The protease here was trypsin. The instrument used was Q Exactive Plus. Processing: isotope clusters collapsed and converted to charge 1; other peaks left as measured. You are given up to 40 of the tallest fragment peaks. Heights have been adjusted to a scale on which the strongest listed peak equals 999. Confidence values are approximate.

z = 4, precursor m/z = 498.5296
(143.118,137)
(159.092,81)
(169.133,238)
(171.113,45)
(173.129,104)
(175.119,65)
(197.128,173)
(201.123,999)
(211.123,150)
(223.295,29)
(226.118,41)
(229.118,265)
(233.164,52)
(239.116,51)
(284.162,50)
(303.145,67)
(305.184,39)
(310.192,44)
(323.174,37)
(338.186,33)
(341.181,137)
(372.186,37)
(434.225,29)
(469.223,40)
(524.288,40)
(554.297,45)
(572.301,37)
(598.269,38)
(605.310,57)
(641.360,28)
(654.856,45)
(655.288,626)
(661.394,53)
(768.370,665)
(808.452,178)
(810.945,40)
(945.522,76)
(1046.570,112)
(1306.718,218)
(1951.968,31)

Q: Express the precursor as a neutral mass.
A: 1990.089 Da, which is the difference m/z − 1.00728 multiplied by 4.

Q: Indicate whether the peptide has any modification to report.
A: Negative.

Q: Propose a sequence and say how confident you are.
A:
* VTGINSIFLTHFVKEGTK - 99%

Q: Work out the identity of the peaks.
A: 201.123 -> b2, 1306.718 -> y11, 808.452 -> y7, 1046.570 -> b10, 173.129 -> a2, 945.522 -> b9, 661.394 -> y6, 554.297 -> b6-18, 810.945 -> y14^2+, 305.184 -> y3, 572.301 -> b6, 372.186 -> int(GINS), 434.225 -> y4

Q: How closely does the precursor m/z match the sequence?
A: The calculated m/z is 498.5295, so the error is +0.3 ppm.

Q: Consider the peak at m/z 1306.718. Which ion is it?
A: The peak at m/z 1306.718 belongs to y11, i.e. the last 11 residues (FLTHFVKEGTK), charge 1+.